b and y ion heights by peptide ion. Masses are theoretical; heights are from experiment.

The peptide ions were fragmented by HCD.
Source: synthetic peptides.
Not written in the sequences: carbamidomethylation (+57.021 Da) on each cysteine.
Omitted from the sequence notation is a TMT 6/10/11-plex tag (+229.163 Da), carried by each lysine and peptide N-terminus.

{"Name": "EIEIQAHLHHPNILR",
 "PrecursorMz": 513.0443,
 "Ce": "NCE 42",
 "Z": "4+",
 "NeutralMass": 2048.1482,
 "peak_mz": [601.339,612.383,359.213,175.119,515.330,472.297,749.442,913.519,525.793,714.424,842.482,886.501,401.287,306.695,288.203,375.224,568.825,582.335,604.344,999.585,1050.578],
 "rel": [999,749,527,500,500,472,250,250,222,222,194,194,166,139,111,55,55,55,55,55,55],
 "ann": ["b3","y5","b1","y1","y4","b2","y6","b6","b7^2","b4","b5","y7","y3","y5^2","y2","y6^2","y9^2","b8^2","y10^2","y8","b7"]}

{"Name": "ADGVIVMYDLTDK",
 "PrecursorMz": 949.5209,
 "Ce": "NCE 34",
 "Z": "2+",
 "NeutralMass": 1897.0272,
 "peak_mz": [376.276,416.234,572.324,685.408,705.434,784.477,915.517,301.207,473.256,1193.607,592.350,983.525,1114.565,491.303,1213.634,820.461,1326.718,1482.807,1522.766,1078.580,1306.691,1597.834,1407.739,1425.786],
 "rel": [999,659,549,490,400,360,200,180,180,180,160,160,160,150,140,130,100,70,70,50,30,20,10,10],
 "ann": ["y1","b2","b4","b5","y4","b6","b7","b1","b3","b9","y3","y6","y7","y2","y8","y5","y9","y11","b12","b8","b10","y12","b11","y10"]}

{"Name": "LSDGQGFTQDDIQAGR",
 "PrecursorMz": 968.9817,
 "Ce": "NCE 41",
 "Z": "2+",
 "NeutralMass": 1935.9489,
 "peak_mz": [544.320,545.313,659.347,343.254,175.119,787.415,730.393,430.286,1392.650,303.178,1393.643,431.236,602.335,934.483,232.140,774.374,1207.570,902.433,1003.480,1035.531,1150.549,1278.616,1594.709,1163.589,1507.677],
 "rel": [999,729,490,350,310,270,200,160,160,150,140,130,130,130,110,50,50,40,40,40,20,20,20,10,10],
 "ann": ["y5","b3","y6","b1","y1","b6","b5","b2","y13","y3","b11","y4","b4","b7","y2","y7","y11","y8","y9","b8","y10","b10","y15","b9","y14"]}

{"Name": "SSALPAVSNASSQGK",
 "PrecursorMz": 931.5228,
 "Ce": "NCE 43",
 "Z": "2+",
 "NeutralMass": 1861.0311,
 "peak_mz": [475.271,404.234,588.355,317.202,433.297,376.276,561.356,756.445,648.388,735.420,685.408,806.457,855.514,1007.532,1274.690,942.546],
 "rel": [999,939,460,330,200,90,80,80,70,70,60,40,30,30,30,20],
 "ann": ["b3","b2","b4","b1","y2","y1","y3","b6","y4","y5","b5","y6","b7","y8","y11","b8"]}

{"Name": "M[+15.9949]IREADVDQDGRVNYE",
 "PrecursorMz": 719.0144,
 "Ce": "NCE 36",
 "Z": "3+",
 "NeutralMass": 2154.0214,
 "peak_mz": [737.358,980.443,588.300,481.252,738.354,1194.539,1095.470,709.843,852.385,311.124,148.060,652.329,530.787,889.919,323.699,377.206,490.290,833.377,388.220],
 "rel": [999,704,681,613,318,272,204,182,182,159,91,91,68,68,45,45,45,45,23],
 "ann": ["y6","y8","b8^2","b6^2","b11^2","y10","y9","b10^2","y7","y2","y1","b9^2","b7^2","y15^2","b3^2","b1","b2","y14^2","b4^2"]}

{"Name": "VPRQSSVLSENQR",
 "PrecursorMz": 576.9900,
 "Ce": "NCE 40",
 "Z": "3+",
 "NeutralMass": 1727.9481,
 "peak_mz": [746.379,329.239,633.295,175.119,700.866,656.875,417.220,492.295,548.837,291.700,592.353,1019.512,845.448,713.896,932.480,1147.570,442.761,777.925,546.263,303.178,582.393,983.584,399.245,1096.668,355.729,652.339,884.515,1312.742,1183.700,1426.785],
 "rel": [999,969,959,929,609,509,490,490,480,470,440,360,340,320,320,300,240,240,210,130,130,110,70,60,50,40,40,30,20,20],
 "ann": ["y6","b1","y5","y1","y12^2","b10^2","y3","b7^2","b8^2","b3^2","b9^2","y9","y7","b11^2","y8","y10","b6^2","b12^2","y4","y2","b3","b7","b5^2","b8","b4^2","y11^2","b6","b10","b9","b11"]}